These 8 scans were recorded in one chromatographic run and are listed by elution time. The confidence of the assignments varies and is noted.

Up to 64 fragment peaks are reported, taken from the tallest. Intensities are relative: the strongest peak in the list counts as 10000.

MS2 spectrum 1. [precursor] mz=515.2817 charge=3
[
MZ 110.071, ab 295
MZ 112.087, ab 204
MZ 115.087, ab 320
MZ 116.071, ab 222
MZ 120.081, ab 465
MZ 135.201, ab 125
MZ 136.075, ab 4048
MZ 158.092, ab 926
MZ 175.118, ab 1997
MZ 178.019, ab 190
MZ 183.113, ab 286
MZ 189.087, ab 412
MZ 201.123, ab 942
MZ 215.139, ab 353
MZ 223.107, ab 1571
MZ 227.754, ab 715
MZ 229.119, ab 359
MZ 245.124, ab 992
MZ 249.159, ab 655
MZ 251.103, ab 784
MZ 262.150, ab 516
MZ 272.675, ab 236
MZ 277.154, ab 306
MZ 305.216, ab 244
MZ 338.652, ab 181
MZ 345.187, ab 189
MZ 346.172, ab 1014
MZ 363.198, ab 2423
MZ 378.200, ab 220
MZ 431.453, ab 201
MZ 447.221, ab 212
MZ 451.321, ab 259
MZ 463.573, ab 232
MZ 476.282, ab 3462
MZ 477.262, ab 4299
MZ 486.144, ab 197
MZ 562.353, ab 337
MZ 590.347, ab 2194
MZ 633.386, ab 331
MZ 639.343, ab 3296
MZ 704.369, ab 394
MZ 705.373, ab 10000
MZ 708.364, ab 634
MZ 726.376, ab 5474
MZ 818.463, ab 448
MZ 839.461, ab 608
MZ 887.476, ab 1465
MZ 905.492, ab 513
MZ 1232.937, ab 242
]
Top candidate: [TMTpro]-GDLDISYITSR - 99%
Mods: a TMTpro tag on the N-terminus | Bonds covered: 9 of 10
Ions assigned: 175.118 y1+ | 262.150 y2+ | 363.198 y3+ | 476.282 y4+ | 639.343 y5+ | 726.376 y6+ | 839.461 y7+ | 477.262 b2+ | 590.347 b3+ | 705.373 b4+ | 818.463 b5+ | 905.492 b6+ | 158.092 y1-NH3+ | 245.124 y2-NH3+ | 345.187 y3-H2O+ | 346.172 y3-NH3+ | 708.364 y6-H2O+ | 887.476 b6-H2O+ | 562.353 a3+ | 183.113 int(IS-H2O) | 189.087 int(TS) | 201.123 int(IS) | 215.139 int(IT) | 223.107 int(SY-CO) | 229.119 int(DL) | 249.159 int(YI-CO) | 251.103 int(SY) | 277.154 int(YI) | 378.200 int(YIT) | 112.087 immonium R-NH3 | 136.075 immonium Y | 305.216 intact tag

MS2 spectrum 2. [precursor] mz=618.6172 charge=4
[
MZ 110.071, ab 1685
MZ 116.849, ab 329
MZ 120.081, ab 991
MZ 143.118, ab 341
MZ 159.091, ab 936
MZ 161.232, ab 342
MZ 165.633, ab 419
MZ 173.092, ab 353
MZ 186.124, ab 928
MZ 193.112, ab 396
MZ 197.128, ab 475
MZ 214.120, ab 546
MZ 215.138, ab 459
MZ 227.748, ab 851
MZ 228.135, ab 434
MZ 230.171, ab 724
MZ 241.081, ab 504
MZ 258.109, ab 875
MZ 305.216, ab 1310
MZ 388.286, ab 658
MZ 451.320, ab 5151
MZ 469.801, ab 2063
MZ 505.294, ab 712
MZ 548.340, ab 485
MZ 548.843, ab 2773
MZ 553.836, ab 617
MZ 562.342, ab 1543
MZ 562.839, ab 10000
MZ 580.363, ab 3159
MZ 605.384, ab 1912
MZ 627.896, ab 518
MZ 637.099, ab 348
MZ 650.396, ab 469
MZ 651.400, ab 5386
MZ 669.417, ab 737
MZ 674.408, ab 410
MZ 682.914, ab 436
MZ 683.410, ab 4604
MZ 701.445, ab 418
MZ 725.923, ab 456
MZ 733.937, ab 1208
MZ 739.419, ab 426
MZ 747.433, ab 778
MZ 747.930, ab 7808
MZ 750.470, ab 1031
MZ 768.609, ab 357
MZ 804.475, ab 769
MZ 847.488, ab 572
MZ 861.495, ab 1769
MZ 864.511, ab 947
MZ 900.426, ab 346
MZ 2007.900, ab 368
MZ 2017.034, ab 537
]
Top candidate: [TMTpro]-K[TMTpro]GGSWIQEINVAEK[TMTpro] - 99%
Mods: a TMTpro tag on the N-terminus, a TMTpro tag on K1 and a TMTpro tag on K14 | Bonds covered: 9 of 13
Ions assigned: 451.320 y1+ | 580.363 y2+ | 651.400 y3+ | 750.470 y4+ | 864.511 y5+ | 469.801 b4++ | 562.839 b5++ | 683.410 b7++ | 747.930 b8++ | 804.475 b9++ | 861.495 b10++ | 847.488 y5-NH3+ | 553.836 b5-H2O++ | 674.408 b7-H2O++ | 739.419 b8-NH3++ | 186.124 int(NV-CO) | 214.120 int(NV) | 228.135 int(IN) | 258.109 int(QE) | 159.091 immonium W | 305.216 intact tag

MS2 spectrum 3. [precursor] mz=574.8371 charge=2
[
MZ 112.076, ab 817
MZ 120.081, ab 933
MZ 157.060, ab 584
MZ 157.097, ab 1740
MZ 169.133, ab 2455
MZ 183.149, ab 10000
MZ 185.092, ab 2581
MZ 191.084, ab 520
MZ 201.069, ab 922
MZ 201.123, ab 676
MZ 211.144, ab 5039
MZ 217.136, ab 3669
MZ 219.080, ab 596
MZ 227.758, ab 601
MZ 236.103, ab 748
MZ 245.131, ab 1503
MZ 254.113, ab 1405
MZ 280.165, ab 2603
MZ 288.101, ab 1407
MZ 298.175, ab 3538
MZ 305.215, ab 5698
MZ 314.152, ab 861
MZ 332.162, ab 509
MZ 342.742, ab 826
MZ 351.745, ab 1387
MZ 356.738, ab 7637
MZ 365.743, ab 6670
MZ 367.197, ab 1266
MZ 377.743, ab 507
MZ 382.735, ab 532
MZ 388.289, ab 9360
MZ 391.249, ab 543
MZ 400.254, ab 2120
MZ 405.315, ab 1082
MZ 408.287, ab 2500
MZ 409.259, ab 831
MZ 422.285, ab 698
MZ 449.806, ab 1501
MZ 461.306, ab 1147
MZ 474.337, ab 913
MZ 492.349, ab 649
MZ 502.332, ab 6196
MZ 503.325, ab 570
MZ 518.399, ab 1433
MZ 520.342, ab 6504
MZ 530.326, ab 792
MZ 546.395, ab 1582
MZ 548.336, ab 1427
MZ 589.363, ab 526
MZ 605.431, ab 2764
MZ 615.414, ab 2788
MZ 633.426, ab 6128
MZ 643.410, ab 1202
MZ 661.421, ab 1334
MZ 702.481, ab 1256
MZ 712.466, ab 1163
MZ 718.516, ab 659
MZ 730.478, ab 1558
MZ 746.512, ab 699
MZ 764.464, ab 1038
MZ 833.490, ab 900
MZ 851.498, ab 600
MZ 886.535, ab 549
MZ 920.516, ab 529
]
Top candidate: [Acetyl]-AALK[TMTpro]EDR - 65%
Ions assigned: 851.498 y4+ | 185.092 b2+ | 298.175 b3+ | 730.478 b4+ | 365.743 b4++ | 280.165 b3-H2O+ | 712.466 b4-H2O+ | 356.738 b4-H2O++ | 157.097 a2+ | 702.481 a4+ | 305.215 intact tag

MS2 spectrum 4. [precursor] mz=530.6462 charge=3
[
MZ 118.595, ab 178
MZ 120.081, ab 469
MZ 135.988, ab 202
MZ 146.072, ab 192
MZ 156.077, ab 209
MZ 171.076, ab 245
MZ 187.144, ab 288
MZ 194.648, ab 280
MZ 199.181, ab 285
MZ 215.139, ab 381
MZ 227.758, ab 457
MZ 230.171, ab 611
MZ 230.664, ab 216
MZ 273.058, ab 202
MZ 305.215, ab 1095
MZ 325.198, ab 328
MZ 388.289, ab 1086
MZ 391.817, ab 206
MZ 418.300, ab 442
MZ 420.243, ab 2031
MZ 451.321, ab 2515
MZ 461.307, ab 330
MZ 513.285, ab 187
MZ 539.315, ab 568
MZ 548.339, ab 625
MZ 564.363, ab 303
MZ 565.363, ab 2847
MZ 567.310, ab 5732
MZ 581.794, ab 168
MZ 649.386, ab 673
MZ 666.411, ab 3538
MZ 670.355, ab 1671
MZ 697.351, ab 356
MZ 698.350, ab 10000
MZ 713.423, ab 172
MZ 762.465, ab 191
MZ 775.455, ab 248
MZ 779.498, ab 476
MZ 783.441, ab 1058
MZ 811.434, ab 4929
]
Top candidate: [TMTpro]-DFMLITNK[TMTpro] - 99%
Mods: a TMTpro tag on the N-terminus and a TMTpro tag on K8 | Bonds covered: 7 of 7
Ions assigned: 451.321 y1+ | 565.363 y2+ | 666.411 y3+ | 779.498 y4+ | 420.243 b1+ | 567.310 b2+ | 698.350 b3+ | 811.434 b4+ | 548.339 y2-NH3+ | 649.386 y3-NH3+ | 325.198 y3-NH3++ | 762.465 y4-NH3+ | 539.315 a2+ | 670.355 a3+ | 783.441 a4+ | 187.144 int(IT-CO) | 215.139 int(IT) | 120.081 immonium F | 305.215 intact tag

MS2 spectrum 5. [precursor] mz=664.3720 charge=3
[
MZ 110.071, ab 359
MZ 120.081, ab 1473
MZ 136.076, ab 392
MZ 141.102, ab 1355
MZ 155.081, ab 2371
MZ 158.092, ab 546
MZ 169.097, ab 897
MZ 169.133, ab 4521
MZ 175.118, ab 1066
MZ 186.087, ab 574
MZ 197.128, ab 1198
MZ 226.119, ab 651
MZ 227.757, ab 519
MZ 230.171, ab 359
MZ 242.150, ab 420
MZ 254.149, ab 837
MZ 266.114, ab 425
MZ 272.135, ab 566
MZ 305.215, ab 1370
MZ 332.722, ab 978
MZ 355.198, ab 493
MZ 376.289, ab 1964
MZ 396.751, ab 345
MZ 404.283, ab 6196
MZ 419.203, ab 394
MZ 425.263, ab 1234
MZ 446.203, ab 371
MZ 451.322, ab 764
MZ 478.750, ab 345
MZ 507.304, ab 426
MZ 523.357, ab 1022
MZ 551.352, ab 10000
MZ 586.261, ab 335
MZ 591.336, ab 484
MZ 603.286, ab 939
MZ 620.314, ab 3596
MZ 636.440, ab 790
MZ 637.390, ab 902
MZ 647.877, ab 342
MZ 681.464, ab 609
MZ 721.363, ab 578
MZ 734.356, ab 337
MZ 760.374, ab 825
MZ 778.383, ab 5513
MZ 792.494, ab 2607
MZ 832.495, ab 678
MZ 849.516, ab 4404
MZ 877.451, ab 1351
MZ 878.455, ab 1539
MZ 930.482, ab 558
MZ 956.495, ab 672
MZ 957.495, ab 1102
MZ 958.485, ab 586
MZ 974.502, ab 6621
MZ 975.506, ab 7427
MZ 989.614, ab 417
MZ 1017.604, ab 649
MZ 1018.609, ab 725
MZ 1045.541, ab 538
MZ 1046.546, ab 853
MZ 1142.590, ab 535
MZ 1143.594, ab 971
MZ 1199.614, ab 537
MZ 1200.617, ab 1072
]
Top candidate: [TMTpro]-VFLQGPAPVGTPSFNR - 99%
Mods: a TMTpro tag on the N-terminus | Bonds covered: 11 of 15
Ions assigned: 175.118 y1+ | 620.314 y5+ | 721.363 y6+ | 778.383 y7+ | 877.451 y8+ | 974.502 y9+ | 1045.541 y10+ | 1142.590 y11+ | 1199.614 y12+ | 404.283 b1+ | 551.352 b2+ | 792.494 b4+ | 849.516 b5+ | 1017.604 b7+ | 158.092 y1-NH3+ | 272.135 y2-NH3+ | 419.203 y3-NH3+ | 603.286 y5-NH3+ | 760.374 y7-H2O+ | 956.495 y9-H2O+ | 478.750 y9-H2O++ | 832.495 b5-NH3+ | 376.289 a1+ | 523.357 a2+ | 636.440 a3+ | 989.614 a7+ | 141.102 int(PA-CO) | 155.081 int(GP) | 169.097 int(PA) | 169.133 int(PV-CO) | 186.087 int(QG) | 197.128 int(PV) | 226.119 int(GPA) | 242.150 int(LQ) | 254.149 int(PVG) | 355.198 int(PVGT) | 446.203 int(PSFN) | 120.081 immonium F | 305.215 intact tag | 975.506 y9+ iso1 | 1018.609 b7+ iso1

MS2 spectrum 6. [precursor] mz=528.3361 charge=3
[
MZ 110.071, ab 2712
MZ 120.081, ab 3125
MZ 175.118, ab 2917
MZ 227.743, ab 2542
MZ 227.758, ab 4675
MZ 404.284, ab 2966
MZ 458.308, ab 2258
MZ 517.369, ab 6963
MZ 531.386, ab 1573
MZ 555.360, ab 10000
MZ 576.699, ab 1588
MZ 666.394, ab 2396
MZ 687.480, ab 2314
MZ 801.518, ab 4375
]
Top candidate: [TMTpro]-VLIGNVQPGILR - 99%
Mods: a TMTpro tag on the N-terminus | Bonds covered: 7 of 11
Ions assigned: 175.118 y1+ | 458.308 y4+ | 555.360 y5+ | 404.284 b1+ | 517.369 b2+ | 687.480 b4+ | 801.518 b5+ | 666.394 y6-NH3+

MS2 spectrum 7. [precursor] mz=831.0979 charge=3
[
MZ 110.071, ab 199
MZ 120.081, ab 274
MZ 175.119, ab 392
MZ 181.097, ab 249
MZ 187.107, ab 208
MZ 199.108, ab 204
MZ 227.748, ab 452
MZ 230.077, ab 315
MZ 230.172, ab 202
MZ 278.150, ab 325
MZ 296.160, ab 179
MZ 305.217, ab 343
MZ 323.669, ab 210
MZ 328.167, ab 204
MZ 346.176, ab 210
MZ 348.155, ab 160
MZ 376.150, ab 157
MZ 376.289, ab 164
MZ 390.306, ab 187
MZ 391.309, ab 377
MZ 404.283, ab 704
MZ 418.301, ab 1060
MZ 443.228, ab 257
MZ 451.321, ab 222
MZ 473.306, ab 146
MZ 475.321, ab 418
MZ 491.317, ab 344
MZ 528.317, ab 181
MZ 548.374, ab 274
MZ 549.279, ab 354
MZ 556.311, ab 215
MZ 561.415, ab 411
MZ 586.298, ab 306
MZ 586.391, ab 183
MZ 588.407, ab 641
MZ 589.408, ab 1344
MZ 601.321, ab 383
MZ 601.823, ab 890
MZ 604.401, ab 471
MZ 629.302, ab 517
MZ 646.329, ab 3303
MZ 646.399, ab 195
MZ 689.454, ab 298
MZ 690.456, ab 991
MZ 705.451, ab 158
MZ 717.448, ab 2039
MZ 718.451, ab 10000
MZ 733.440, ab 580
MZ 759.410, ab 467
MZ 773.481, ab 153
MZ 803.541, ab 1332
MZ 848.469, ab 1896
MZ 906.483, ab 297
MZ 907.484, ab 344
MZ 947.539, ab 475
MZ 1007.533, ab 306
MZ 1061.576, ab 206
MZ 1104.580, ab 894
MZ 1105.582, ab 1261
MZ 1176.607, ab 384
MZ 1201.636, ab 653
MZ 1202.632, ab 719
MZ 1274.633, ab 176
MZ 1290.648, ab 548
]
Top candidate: [TMTpro]-VSLEDVNDNPPTFIPPNYR - 99%
Mods: a TMTpro tag on the N-terminus | Bonds covered: 16 of 18
Ions assigned: 175.119 y1+ | 549.279 y4+ | 646.329 y5+ | 323.669 y5++ | 759.410 y6+ | 906.483 y7+ | 1007.533 y8+ | 1104.580 y9+ | 1201.636 y10+ | 601.321 y10++ | 404.283 b1+ | 491.317 b2+ | 604.401 b3+ | 733.440 b4+ | 848.469 b5+ | 947.539 b6+ | 1061.576 b7+ | 1176.607 b8+ | 1290.648 b9+ | 629.302 y5-NH3+ | 473.306 b2-H2O+ | 586.391 b3-H2O+ | 376.289 a1+ | 705.451 a4+ | 278.150 int(PPT-H2O) | 296.160 int(PPT) | 328.167 int(PTF-H2O) | 346.176 int(PTF) | 443.228 int(PPTF) | 556.311 int(PPTFI) | 120.081 immonium F | 305.217 intact tag | 1202.632 y10+ iso1

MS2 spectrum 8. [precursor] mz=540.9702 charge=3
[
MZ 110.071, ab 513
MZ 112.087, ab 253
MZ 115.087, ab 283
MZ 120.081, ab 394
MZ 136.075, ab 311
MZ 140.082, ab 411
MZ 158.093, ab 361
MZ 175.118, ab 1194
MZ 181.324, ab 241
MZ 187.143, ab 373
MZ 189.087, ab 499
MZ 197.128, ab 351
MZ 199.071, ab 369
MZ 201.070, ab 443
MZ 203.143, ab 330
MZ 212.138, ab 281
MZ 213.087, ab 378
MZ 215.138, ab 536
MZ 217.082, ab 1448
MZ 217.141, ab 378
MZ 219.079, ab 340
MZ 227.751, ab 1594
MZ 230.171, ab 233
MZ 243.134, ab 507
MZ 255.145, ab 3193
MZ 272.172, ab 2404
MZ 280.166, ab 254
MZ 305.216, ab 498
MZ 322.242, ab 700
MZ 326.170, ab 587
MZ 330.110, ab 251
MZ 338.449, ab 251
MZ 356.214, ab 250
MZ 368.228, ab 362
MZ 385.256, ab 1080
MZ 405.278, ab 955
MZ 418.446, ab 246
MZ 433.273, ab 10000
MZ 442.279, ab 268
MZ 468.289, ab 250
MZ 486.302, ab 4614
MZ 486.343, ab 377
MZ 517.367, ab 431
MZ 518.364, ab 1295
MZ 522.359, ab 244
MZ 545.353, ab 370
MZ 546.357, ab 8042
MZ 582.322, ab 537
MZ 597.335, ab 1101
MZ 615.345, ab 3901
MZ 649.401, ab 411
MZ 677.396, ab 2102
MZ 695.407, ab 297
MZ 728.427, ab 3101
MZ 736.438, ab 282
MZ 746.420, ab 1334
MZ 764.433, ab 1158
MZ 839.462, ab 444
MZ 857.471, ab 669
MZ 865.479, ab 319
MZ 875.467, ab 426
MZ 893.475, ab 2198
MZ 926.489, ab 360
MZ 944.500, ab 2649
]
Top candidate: [TMTpro]-QLMSELETLPR - 99%
Mods: a TMTpro tag on the N-terminus | Bonds covered: 10 of 10
Ions assigned: 175.118 y1+ | 272.172 y2+ | 385.256 y3+ | 486.302 y4+ | 615.345 y5+ | 728.427 y6+ | 857.471 y7+ | 944.500 y8+ | 433.273 b1+ | 546.357 b2+ | 677.396 b3+ | 764.433 b4+ | 893.475 b5+ | 158.093 y1-NH3+ | 255.145 y2-NH3+ | 368.228 y3-NH3+ | 468.289 y4-H2O+ | 597.335 y5-H2O+ | 839.462 y7-H2O+ | 926.489 y8-H2O+ | 746.420 b4-H2O+ | 875.467 b5-H2O+ | 405.278 a1+ | 518.364 a2+ | 649.401 a3+ | 736.438 a4+ | 865.479 a5+ | 187.143 int(TL-CO) | 189.087 int(SE-CO) | 197.128 int(TL-H2O) | 199.071 int(SE-H2O) | 201.070 int(MS-H2O) | 215.138 int(TL) | 217.082 int(SE) | 219.079 int(MS) | 243.134 int(EL) | 112.087 immonium R-NH3 | 305.216 intact tag

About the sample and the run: organism=Homo sapiens. Cell lysis in 8 M urea/EPPS, reduction (TCEP), alkylation (iodoacetamide), chloroform-methanol precipitation, Lys-C/trypsin digestion, TMTpro/TMTproD labelling with bridge channel, pooling, Sep-Pak desalting; Orbitrap Exploris 480 / Eclipse LC-MS/MS. Conditions of this sample: material: cells. The protease used was trypsin. Precursors were fragmented using HCD.